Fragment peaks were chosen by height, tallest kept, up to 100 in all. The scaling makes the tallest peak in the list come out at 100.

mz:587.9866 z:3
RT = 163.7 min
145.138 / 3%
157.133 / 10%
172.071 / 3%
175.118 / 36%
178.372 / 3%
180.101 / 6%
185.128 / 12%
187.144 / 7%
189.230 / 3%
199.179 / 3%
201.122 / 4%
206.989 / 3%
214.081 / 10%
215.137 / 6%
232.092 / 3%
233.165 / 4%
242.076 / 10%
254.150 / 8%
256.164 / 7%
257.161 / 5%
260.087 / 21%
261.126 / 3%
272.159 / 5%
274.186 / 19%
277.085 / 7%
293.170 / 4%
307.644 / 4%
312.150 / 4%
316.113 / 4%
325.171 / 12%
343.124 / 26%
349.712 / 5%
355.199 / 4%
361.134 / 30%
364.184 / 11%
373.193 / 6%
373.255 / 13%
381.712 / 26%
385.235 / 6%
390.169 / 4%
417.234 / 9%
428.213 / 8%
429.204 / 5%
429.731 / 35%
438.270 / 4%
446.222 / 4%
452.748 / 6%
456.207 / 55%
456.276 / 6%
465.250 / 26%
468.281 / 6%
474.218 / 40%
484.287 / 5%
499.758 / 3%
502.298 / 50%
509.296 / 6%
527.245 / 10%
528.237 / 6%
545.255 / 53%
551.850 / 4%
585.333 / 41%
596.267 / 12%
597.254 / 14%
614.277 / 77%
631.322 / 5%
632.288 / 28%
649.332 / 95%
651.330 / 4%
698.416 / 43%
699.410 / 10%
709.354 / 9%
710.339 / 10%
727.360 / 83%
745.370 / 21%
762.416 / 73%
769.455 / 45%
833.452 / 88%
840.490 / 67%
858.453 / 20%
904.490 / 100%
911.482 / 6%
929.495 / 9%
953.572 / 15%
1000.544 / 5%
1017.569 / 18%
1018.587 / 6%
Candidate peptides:
  [Carbamidomethyl]-SDTIASLLAALM[Oxidation]EVVR (prob. 0.55)
  SD[Carbamidomethyl]TIASLLAALM[Oxidation]EVVR (prob. 0.15)
  something else (prob. 0.30)
Explained peaks (top candidate): 157.133 = int. IA-CO | 175.118 = y1 | 185.128 = int. IA | 187.144 = int. TI-CO | 201.122 = int. SL | 215.137 = int. TI | 232.092 = a2 | 242.076 = b2-H2O | 254.150 = int. IAS-H2O | 256.164 = int. LAA | 257.161 = y2-NH3 | 260.087 = b2 | 261.126 = int. LM[Oxidation] | 272.159 = int. IAS | 274.186 = y2 | 277.085 = int. M[Oxidation]E | 293.170 = y5-CH4SO++ | 325.171 = y5++ | 343.124 = b3-H2O | 349.712 = y6-CH4SO++ | 361.134 = b3 | 373.255 = y3 | 381.712 = y6++ | 390.169 = int. LM[Oxidation]E | 417.234 = y7++ | 446.222 = a4 | 452.748 = y8++ | 456.207 = b4-H2O | 474.218 = b4 | 484.287 = y4-H2O | 502.298 = y4 | 527.245 = b5-H2O | 545.255 = b5 | 585.333 = y5-CH4SO | 614.277 = b6-H2O | 631.322 = y5-H2O | 632.288 = b6 | 649.332 = y5 | 698.416 = y6-CH4SO | 727.360 = b7-H2O | 745.370 = b7 | 762.416 = y6 | 769.455 = y7-CH4SO | 833.452 = y7 | 840.490 = y8-CH4SO | 858.453 = b8 | 904.490 = y8 | 911.482 = b9-H2O | 929.495 = b9 | 953.572 = y9-CH4SO | 1017.569 = y9

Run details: Taxonomy: Arabidopsis thaliana. The sample was digested using trypsin.